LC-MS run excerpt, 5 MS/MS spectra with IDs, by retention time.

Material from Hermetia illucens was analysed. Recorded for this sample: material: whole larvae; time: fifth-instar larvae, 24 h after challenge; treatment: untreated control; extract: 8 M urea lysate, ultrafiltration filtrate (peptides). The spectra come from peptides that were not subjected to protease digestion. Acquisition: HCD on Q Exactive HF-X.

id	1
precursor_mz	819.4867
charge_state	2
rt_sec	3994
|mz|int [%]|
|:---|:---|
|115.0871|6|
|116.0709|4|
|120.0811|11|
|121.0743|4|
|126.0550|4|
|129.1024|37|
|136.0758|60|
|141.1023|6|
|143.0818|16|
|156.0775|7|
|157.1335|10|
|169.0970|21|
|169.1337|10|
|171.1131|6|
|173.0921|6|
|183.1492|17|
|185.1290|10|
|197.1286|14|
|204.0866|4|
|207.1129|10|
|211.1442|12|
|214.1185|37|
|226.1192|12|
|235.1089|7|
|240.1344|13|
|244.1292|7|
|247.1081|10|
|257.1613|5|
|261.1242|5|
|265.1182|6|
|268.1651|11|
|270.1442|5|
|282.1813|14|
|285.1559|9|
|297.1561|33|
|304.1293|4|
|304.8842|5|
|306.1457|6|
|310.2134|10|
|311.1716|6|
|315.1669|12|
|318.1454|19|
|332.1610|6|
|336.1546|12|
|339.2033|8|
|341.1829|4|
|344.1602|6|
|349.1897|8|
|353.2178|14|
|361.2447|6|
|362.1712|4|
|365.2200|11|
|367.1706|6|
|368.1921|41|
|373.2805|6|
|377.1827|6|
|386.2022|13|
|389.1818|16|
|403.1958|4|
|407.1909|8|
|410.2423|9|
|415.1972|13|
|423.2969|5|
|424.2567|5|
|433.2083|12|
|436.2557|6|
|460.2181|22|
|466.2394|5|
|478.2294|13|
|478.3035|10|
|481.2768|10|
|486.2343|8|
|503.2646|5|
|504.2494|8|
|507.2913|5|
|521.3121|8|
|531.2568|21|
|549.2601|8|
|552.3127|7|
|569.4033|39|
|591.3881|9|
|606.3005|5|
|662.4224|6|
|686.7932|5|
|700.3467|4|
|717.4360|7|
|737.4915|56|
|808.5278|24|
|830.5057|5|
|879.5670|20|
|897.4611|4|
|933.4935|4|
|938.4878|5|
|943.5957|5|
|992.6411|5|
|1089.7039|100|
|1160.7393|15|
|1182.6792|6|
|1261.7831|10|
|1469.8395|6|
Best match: AAAYTAPIAAPAPVLLK [very high]
Interpreted peaks:
y3+: 373.2805
y5+: 569.4033
y7+: 737.4915
y8+: 808.5278
y9+: 879.5670
y10+: 992.6411
y11+: 1089.7039
y12+: 1160.7393
y13+: 1261.7831
b2+: 143.0818
b3+: 214.1185
b4+: 377.1827
b5+: 478.2294
b6+: 549.2601
y1-H2O+: 129.1024
b5-H2O+: 460.2181
b6-H2O+: 531.2568
a2+: 115.0871
a4+: 349.1897
internal AAP: 240.1344
internal APV: 268.1651
internal TAP: 270.1442
internal API: 282.1813
internal AAY: 306.1457
internal PVL: 310.2134
internal AAPA: 311.1716
internal AYT-H2O: 318.1454
internal AYT: 336.1546
internal APIA: 353.2178
internal PAPV: 365.2200
internal AAYT: 407.1909
internal PVLL: 423.2969
internal YTAP: 433.2083
internal PAPVL: 478.3035
internal PAPVLL: 591.3881
imm Y: 136.0758

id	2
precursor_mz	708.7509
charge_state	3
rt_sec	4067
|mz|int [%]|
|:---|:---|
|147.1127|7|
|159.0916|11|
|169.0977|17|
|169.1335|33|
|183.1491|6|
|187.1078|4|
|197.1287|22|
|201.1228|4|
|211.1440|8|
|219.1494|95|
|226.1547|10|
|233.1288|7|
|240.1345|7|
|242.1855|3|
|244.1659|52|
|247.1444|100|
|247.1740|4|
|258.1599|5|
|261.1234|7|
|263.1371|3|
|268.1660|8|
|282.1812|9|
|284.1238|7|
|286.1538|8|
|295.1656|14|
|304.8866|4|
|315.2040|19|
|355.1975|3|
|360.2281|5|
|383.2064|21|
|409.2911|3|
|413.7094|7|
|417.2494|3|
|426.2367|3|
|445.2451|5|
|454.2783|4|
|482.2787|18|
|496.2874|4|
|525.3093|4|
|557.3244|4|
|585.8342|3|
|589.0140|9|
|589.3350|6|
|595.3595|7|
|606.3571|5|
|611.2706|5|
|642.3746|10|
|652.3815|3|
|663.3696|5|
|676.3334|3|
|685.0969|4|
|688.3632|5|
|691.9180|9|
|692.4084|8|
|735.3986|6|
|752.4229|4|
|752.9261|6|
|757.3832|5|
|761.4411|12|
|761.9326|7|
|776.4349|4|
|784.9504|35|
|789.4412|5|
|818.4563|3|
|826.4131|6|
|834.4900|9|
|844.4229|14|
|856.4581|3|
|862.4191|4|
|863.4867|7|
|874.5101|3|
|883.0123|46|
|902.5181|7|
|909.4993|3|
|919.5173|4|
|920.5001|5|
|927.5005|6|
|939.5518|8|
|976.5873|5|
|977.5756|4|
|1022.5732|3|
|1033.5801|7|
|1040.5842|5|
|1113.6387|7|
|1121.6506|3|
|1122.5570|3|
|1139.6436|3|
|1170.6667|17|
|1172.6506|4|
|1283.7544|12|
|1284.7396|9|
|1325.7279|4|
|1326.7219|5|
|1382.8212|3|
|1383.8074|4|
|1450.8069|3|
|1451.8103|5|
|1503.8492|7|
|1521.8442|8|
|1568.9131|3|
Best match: FVIPVWVLGHLKEYKAPK [very high]
Interpreted peaks:
y1+: 147.1127
y2+: 244.1659
y3+: 315.2040
y5+: 606.3571
y6+: 735.3986
y7+: 863.4867
y8+: 976.5873
y9+: 1113.6387
y9++: 557.3244
y10+: 1170.6667
y10++: 585.8342
y11+: 1283.7544
y11++: 642.3746
y12+: 1382.8212
y12++: 691.9180
y13+: 1568.9131
y13++: 784.9504
y14++: 834.4900
y15++: 883.0123
y15+++: 589.0140
y16++: 939.5518
b2+: 247.1444
b3+: 360.2281
y2-H2O+: 226.1547
y5-NH3+: 589.3350
y5-NH3++: 295.1656
y13-NH3++: 776.4349
y15-NH3++: 874.5101
a2+: 219.1494
internal AP: 169.0977
internal PV-CO: 169.1335
internal IP-CO: 183.1491
internal PV: 197.1287
internal IP: 211.1440
internal LK: 242.1855
internal VW-CO: 258.1599
internal VW: 286.1538
internal PVW: 383.2064
internal PVWV: 482.2787
internal PVWVL: 595.3595
internal PVWVLG: 652.3815
imm W: 159.0916

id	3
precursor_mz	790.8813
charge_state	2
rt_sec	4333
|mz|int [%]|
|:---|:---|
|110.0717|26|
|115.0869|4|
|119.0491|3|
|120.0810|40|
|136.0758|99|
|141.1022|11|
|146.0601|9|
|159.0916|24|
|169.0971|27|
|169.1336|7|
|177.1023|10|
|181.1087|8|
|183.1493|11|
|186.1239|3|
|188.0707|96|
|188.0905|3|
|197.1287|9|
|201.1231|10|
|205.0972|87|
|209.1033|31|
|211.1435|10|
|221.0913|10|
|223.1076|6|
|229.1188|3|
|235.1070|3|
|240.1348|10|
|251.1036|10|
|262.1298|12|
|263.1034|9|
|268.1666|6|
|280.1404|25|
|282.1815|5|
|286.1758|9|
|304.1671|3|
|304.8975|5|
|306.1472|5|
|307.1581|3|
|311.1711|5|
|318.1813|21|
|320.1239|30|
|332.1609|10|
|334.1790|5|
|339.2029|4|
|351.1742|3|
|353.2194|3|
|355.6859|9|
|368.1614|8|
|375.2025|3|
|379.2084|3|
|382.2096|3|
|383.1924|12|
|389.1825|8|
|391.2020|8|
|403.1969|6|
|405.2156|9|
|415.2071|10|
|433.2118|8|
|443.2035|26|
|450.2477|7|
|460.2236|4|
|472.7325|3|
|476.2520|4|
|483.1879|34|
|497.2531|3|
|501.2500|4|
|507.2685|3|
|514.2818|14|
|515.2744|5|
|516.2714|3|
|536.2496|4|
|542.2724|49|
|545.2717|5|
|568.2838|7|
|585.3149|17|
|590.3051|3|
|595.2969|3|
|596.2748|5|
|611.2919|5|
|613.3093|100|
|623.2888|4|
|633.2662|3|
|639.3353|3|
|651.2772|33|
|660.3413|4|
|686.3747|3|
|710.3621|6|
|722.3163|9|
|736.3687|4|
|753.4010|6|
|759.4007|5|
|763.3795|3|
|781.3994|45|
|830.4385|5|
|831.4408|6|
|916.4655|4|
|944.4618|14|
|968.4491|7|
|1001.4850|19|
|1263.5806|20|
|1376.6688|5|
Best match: HAAYVAPAYGFDLW [very high]
Interpreted peaks:
y1+: 205.0972
y2+: 318.1813
y3+: 433.2118
y8+: 968.4491
b2+: 209.1033
b3+: 280.1404
b4+: 443.2035
b5+: 542.2724
b6+: 613.3093
b7+: 710.3621
b7++: 355.6859
b8+: 781.3994
b8++: 391.2020
b9+: 944.4618
b9++: 472.7325
b10+: 1001.4850
b10++: 501.2500
b12+: 1263.5806
b13+: 1376.6688
b3-H2O+: 262.1298
b6-H2O+: 595.2969
b12-H2O++: 623.2888
a2+: 181.1087
a4+: 415.2071
a6+: 585.3149
a8+: 753.4010
a9+: 916.4655
internal AP-CO: 141.1022
internal AP: 169.0971
internal DL-CO: 201.1231
internal YG: 221.0913
internal DL: 229.1188
internal AY: 235.1070
internal APA: 240.1348
internal FD: 263.1034
internal VAP: 268.1666
internal AAY: 306.1472
internal GFD: 320.1239
internal PAY: 332.1609
internal AYV: 334.1790
internal VAPA: 339.2029
internal YGF: 368.1614
internal PAYG: 389.1825
internal APAY: 403.1969
internal AAYV: 405.2156
internal YGFD: 483.1879
internal PAYGF: 536.2496
internal PAYGFD: 651.2772
imm H: 110.0717
imm F: 120.0810
imm Y: 136.0758
imm W: 159.0916

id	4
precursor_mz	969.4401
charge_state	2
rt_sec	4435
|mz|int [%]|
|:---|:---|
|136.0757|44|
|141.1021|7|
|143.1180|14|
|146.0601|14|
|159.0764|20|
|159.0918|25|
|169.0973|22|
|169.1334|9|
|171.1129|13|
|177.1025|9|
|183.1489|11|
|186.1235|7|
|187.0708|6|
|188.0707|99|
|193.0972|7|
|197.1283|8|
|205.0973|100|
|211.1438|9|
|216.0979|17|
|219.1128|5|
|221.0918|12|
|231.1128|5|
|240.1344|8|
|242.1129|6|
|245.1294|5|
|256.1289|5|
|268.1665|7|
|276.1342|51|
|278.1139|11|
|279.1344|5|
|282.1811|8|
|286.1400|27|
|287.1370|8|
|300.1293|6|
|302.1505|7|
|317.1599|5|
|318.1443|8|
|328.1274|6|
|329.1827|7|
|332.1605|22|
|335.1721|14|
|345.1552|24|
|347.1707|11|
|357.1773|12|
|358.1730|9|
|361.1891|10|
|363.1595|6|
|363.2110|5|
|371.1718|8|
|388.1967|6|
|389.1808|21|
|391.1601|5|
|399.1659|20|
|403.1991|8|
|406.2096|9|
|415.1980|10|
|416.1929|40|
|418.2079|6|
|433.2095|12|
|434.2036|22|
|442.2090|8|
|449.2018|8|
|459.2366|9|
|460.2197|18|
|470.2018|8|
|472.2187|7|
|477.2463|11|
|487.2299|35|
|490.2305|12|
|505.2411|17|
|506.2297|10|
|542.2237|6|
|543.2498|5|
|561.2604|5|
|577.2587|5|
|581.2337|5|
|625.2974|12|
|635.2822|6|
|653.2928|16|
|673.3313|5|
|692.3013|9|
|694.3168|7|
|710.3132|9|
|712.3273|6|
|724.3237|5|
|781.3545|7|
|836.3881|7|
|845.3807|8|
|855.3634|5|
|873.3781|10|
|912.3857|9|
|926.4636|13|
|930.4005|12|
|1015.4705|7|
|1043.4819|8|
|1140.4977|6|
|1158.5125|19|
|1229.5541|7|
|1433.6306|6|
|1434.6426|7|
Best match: SAGFAAPAYTGYGYGIDAW [very high]
Interpreted peaks:
y1+: 205.0973
y2+: 276.1342
y3+: 391.1601
y5+: 561.2604
y6+: 724.3237
y7+: 781.3545
y13+: 1433.6306
b2+: 159.0764
b3+: 216.0979
b4+: 363.1595
b5+: 434.2036
b6+: 505.2411
b8+: 673.3313
b9+: 836.3881
b15+: 1434.6426
y5-H2O+: 543.2498
b4-H2O+: 345.1552
b5-H2O+: 416.1929
b6-H2O+: 487.2299
a4+: 335.1721
a5+: 406.2096
a6+: 477.2463
internal AAP: 240.1344
internal GYG: 278.1139
internal GID: 286.1400
internal PAY: 332.1605
internal AGFA: 347.1707
internal GIDA: 357.1773
internal APAY: 403.1991
internal PAYT: 433.2095
internal YGID: 449.2018
internal PAYTG: 490.2305
internal PAYTGY: 653.2928
imm Y: 136.0757
imm W: 159.0918

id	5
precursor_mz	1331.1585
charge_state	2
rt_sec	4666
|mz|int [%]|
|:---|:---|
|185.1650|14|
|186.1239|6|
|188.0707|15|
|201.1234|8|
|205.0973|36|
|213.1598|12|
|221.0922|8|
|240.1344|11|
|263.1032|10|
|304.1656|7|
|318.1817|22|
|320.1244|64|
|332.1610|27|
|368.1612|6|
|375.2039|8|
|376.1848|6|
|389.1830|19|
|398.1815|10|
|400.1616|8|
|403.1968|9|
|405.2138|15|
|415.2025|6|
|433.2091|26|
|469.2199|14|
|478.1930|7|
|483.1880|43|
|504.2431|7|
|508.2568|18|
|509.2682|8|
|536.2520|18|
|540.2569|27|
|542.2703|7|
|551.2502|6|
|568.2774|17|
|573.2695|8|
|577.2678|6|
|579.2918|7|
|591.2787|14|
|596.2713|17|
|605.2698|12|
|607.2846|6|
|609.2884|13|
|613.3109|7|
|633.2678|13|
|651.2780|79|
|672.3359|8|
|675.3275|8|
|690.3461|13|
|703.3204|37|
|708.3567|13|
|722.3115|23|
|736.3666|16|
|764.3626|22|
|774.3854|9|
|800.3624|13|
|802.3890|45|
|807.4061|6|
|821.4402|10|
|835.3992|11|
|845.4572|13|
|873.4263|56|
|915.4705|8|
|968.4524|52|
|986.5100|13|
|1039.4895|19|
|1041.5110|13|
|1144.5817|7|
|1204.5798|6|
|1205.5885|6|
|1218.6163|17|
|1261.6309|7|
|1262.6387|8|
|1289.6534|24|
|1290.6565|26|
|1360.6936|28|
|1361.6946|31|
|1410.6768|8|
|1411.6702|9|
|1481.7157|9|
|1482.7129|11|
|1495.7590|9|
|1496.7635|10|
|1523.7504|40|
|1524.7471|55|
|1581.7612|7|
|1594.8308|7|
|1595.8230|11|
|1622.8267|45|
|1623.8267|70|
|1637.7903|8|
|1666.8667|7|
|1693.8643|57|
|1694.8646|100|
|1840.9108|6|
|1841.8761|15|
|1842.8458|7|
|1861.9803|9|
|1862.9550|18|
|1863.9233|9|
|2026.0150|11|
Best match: IVSSYSALPYHAAYVAPAYGFDLW [very high]
Interpreted peaks:
y1+: 205.0973
y2+: 318.1817
y3+: 433.2091
y6+: 800.3624
y8+: 968.4524
y9+: 1039.4895
b2+: 213.1598
b7+: 708.3567
b8+: 821.4402
b11+: 1218.6163
b12+: 1289.6534
b13+: 1360.6936
b14+: 1523.7504
b15+: 1622.8267
b16+: 1693.8643
y3-H2O+: 415.2025
b7-H2O+: 690.3461
a2+: 185.1650
a14+: 1495.7590
a15+: 1594.8308
internal APA: 240.1344
internal GFD: 320.1244
internal PAY: 332.1610
internal YGF: 368.1612
internal FDL: 376.1848
internal PAYG: 389.1830
internal PYH: 398.1815
internal APAY: 403.1968
internal AAYV: 405.2138
internal PYHA: 469.2199
internal YGFD: 483.1880
internal PAYGF: 536.2520
internal PYHAA: 540.2569
internal PAYGFD: 651.2780
internal PYHAAY: 703.3204
b12+ isotope: 1290.6565
b13+ isotope: 1361.6946
a14+ isotope: 1496.7635
b14+ isotope: 1524.7471
a15+ isotope: 1595.8230
b15+ isotope: 1623.8267
b16+ isotope: 1694.8646